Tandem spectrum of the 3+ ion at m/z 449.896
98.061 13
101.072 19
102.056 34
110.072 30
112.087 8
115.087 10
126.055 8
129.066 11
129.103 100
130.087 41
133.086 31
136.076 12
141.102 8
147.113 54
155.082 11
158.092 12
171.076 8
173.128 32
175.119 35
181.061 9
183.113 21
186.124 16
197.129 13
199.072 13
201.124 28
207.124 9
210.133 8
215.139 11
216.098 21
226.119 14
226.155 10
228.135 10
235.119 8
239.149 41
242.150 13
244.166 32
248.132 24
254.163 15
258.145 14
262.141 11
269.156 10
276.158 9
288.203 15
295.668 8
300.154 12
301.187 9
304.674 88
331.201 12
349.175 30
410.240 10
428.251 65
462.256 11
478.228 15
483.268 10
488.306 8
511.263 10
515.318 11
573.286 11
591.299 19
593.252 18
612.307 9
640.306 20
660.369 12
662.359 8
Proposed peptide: LNTNENPHPPSK
Posterior probability: 90%
PTMs: none; Elemental formula: C57H90N18O20; Theoretical neutral mass: 1346.6579 Da; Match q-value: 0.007; Protein's organism: Mycolicibacterium smegmatis; Neutral mass: 1346.666 Da
Annotation: 147.113 y1+; 331.201 y3+; 428.251 y4+; 662.359 y6+; 228.135 b2+; 129.103 y1-H2O+; 130.087 y1-NH3+; 410.240 y4-H2O+; 301.187 a3+; 102.056 imm. E; 110.072 imm. H

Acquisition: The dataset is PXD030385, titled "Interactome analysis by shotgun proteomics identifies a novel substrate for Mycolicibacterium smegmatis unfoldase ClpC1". The sample was prepared from Mycolicibacterium smegmatis MC2 155. Recorded for this sample: strain: MC2155; treatment: anti-FLAG co-immunoprecipitation. Cleaved with trypsin. Instrument for these spectra: Q Exactive.